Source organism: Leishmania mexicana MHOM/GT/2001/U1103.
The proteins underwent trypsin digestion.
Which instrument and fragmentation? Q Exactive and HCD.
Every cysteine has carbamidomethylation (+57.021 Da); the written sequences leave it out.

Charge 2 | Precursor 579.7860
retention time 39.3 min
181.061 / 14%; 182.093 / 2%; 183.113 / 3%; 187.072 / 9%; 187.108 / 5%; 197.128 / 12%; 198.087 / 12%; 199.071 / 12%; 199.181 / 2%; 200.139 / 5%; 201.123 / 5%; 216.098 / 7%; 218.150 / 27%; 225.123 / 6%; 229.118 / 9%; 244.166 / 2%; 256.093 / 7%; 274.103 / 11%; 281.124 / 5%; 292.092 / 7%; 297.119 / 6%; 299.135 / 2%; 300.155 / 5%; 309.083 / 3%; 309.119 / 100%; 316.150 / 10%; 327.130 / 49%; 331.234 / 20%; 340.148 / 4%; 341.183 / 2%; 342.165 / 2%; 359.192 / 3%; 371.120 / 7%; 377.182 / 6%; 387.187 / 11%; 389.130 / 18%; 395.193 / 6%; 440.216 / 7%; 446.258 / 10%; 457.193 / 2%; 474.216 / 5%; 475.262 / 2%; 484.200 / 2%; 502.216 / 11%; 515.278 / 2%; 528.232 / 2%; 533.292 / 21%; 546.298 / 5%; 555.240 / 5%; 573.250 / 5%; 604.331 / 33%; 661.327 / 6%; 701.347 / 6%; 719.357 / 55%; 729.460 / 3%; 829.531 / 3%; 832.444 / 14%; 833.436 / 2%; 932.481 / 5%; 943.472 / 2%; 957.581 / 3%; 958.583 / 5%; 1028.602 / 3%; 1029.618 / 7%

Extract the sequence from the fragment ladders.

Since the precursor at m/z 579.7860 has charge 2+, its neutral mass is 1157.557 Da.

y ladder, read from the C-terminal end, beginning with water plus a proton (19.018):
y2 218.150: +199.132 = possibly A + K
y3 331.234: +113.084 = L/I
y4 446.258: +115.024 = D
y5 533.292: +87.034 = S
y6 604.331: +71.039 = A
y7 719.357: +115.026 = D
y8 832.444: +113.087 = L/I
Final y -> MH+: 326.12 = a mass that would fit Y + Y

The b series goes from the N-terminus, and its starting value is a proton (1.007):
b? 199.071: +198.064 = an unresolved gap
b? 327.130: +128.059 = Q
b? 440.216: +113.086 = L/I
b? 555.240: +115.024 = D

From these steps alone: <gap 198.064>QLDASDL<gap 199.132>. I and L are not distinguished.

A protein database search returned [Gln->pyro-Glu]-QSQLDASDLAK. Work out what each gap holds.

The gap of 198.064 is [Gln->pyro-Glu]-QS, calculated 198.064.
The gap of 199.132 is AK, calculated 199.132.
Its calculated mass is 1157.556 Da, and the precursor gives 1157.557.

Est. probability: 99%
Peak annotations: {"y2": 218.15, "y3": 331.23, "y4": 446.26, "y5": 533.29, "y6": 604.33, "y7": 719.36, "y8": 832.44, "b2": 199.07, "b3": 327.13, "b4": 440.22, "b5": 555.24, "y2-H2O": 200.14, "y2-NH3": 201.12, "y5-H2O": 515.28, "y7-H2O": 701.35, "y9-NH3": 943.47, "b2-H2O": 181.06, "b3-H2O": 309.12, "a3": 299.14, "DA internal": 187.07, "SQ-H2O internal": 198.09, "SQ internal": 216.10, "LD internal": 229.12, "DAS-H2O internal": 256.09, "DAS internal": 274.10, "LDA internal": 300.16, "SDL internal": 316.15, "LDAS internal": 387.19, "DASD internal": 389.13}